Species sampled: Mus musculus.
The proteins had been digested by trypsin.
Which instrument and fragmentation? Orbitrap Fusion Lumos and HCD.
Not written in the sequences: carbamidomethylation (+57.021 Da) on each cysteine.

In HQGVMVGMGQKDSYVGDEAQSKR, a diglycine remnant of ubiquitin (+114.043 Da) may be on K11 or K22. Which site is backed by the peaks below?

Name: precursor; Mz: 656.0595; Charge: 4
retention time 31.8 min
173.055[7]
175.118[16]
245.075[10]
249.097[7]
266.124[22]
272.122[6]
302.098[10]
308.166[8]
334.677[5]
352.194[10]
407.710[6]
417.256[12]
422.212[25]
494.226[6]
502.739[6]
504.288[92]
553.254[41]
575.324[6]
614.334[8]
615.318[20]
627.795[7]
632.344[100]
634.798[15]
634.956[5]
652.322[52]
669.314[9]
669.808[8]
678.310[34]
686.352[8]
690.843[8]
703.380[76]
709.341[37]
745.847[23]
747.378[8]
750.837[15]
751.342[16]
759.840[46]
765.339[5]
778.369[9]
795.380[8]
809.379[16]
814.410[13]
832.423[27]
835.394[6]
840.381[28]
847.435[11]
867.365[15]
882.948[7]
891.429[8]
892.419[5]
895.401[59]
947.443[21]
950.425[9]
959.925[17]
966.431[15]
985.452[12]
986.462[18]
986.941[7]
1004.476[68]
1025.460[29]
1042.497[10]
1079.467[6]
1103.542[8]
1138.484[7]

A modification at K22 accounts for y3 at 504.288, y4 at 632.344 and y5 at 703.380, whereas one at K11 does not. Result: site K22, HQGVMVGMGQKDSYVGDEAQSK[+114.0429]R.

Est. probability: 99%
Assigned peaks: 175.12 = y1; 417.26 = y2; 504.29 = y3; 632.34 = y4; 703.38 = y5; 352.19 = y5++; 832.42 = y6; 947.44 = y7; 1004.48 = y8; 502.74 = y8++; 1103.54 = y9; 891.43 = y15++; 985.45 = y17++; 266.12 = b2; 422.21 = b4; 553.25 = b5; 652.32 = b6; 709.34 = b7; 840.38 = b8; 1025.46 = b10; 634.80 = b12++; 678.31 = b13++; 759.84 = b14++; 809.38 = b15++; 895.40 = b17++; 959.93 = b18++; 614.33 = y4-H2O; 615.32 = y4-NH3; 308.17 = y4-NH3++; 686.35 = y5-NH3; 814.41 = y6-H2O; 407.71 = y6-H2O++; 986.46 = y8-H2O; 494.23 = y8-NH3++; 249.10 = b2-NH3; 669.31 = b13-H2O++; 750.84 = b14-H2O++; 173.06 = internal-GD; 245.08 = internal-DE; 272.12 = internal-VGD; 302.10 = internal-GDE; 751.34 = b14-H2O++ isotope